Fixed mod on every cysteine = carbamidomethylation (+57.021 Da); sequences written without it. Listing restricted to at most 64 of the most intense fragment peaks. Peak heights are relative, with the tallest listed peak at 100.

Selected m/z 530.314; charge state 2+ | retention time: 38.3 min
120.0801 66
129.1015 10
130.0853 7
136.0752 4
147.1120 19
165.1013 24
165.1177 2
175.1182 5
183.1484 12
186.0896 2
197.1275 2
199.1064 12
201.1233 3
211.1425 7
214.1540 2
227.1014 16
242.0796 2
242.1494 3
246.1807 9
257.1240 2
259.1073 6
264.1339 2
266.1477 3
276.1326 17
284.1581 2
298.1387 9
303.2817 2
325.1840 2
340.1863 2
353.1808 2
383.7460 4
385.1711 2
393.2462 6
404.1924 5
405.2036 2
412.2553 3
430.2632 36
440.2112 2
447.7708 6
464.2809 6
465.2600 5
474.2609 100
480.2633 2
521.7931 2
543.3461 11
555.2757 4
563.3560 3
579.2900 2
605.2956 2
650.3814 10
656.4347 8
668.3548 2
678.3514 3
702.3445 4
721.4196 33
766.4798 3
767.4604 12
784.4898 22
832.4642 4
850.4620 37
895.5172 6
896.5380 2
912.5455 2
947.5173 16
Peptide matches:
* FQQILPSVK [0.99]
Modified residues: none | Theoretical neutral mass: 1058.6124 Da | Share of listed intensity explained: 42% | Bond coverage: 7 of 8 | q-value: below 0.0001 | Observed mass: 1058.613 Da | Stretches of unproven order: P6-S7
Annotation: 120.08 is F immonium; 129.10 is y1-H2O; 130.09 is y1-NH3; 147.11 is y1; 246.18 is y2; 259.11 is b2-NH3; 266.15 is int(PSV-H2O); 276.13 is b2; 284.16 is int(PSV); 383.75 is y7-H2O++; 404.19 is b3; 412.26 is y4-H2O; 430.26 is y4; 447.77 is y8-H2O++; 521.79 is precursor-NH3++; 543.35 is y5; 656.43 is y6; 766.48 is y7-H2O; 767.46 is y7-NH3; 784.49 is y7; 895.52 is y8-NH3; 912.55 is y8

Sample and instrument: Material from Caenorhabditis elegans was analysed. Conditions of this sample: material: embryos; treatment: heat stress (26 °C); extract: GFP-Trap immunoprecipitation. Enzyme used for proteolysis: trypsin. Tandem mass spectra were obtained on Orbitrap Exploris 480 by means of HCD fragmentation.